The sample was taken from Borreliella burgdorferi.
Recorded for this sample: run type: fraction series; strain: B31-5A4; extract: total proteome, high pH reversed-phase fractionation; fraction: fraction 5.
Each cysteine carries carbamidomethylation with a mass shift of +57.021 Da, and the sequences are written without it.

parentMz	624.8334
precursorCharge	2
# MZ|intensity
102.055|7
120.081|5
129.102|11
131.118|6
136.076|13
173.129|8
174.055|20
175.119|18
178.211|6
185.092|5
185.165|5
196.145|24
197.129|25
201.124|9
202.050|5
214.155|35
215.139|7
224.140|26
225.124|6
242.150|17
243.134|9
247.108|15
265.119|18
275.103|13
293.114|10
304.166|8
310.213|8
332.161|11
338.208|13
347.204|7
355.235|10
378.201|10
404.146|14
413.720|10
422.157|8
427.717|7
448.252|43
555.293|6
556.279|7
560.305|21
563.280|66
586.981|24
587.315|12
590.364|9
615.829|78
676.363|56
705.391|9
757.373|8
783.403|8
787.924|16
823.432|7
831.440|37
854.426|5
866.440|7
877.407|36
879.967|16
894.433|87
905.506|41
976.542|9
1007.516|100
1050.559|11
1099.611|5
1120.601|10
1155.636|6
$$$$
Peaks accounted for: no ion series assigned
Sequence: no peptide assigned